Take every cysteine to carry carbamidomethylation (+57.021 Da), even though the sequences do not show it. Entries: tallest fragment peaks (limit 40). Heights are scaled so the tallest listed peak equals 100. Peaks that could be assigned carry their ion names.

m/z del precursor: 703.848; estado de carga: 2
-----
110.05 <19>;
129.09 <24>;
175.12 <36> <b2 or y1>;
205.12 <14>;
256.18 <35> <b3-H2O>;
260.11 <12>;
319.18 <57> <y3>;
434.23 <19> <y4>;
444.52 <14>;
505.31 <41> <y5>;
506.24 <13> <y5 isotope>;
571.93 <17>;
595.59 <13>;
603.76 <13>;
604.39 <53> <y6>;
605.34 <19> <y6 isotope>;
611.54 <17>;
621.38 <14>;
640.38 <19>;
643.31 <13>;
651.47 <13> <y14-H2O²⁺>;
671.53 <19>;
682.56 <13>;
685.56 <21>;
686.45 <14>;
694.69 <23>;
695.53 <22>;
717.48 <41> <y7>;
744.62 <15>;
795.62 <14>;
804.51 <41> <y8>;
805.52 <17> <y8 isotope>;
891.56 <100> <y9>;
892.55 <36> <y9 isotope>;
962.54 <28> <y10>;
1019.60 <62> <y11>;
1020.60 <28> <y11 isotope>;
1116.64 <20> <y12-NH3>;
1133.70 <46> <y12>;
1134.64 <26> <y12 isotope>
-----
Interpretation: SSVNGASSLVADGSR
Confidence in the match: 99%
Alternatives: -
Elemental formula: C55H95N19O24
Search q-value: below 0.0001
Protein match: Leucine rich repeat protein (TGME49_313370, A0A125YQX7)
Protein's organism: Toxoplasma gondii
Order not fixed by the main ion series: S1-V3, G13-R15

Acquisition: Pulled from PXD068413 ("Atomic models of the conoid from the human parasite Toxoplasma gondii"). Source species: Toxoplasma gondii. The proteins underwent trypsin digestion. The mass spectrometer used for acquisition was Orbitrap Eclipse. Fragment tolerance: 0.5 m/z.